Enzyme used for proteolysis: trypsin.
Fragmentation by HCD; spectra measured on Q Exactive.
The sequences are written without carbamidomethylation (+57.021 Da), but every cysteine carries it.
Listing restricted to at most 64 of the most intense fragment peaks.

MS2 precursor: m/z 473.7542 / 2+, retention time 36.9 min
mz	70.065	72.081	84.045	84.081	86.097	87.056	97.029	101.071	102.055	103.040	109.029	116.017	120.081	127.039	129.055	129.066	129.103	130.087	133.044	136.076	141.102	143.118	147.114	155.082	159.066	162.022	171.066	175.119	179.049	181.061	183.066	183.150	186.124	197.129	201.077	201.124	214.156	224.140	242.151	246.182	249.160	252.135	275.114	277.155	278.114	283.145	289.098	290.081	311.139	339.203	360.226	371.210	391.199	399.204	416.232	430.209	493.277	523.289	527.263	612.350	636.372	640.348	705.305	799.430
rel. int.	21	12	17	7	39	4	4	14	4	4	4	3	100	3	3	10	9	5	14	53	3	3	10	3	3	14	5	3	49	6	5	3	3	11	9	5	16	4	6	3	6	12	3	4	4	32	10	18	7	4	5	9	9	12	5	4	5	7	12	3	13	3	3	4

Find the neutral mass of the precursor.
945.494 Da, from (m/z − 1.00728) × 2.

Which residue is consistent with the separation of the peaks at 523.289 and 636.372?
The peaks are 113.083 apart, matching leucine or isoleucine (L/I) with residue mass 113.084.

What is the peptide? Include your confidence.
FYLYNVK
Match confidence: almost certain

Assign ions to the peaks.
120.081	imm. F
136.076	imm. Y
86.097	imm. L/I
283.145	a2
636.372	y5
72.081	imm. V
147.114	y1
391.199	int. LYN
129.103	y1-18
311.139	b2
84.081	imm. K-17
523.289	y4
249.160	int. YL-28
360.226	y3
130.087	y1-17
278.114	int. YN
87.056	imm. N
277.155	int. YL
799.430	y6
246.182	y2
Likely interfering peptide: QLPPGFQC [z=2] - y1 179.049, b2 242.151, b3 339.203, b5 493.277, b6 640.348, y6 705.305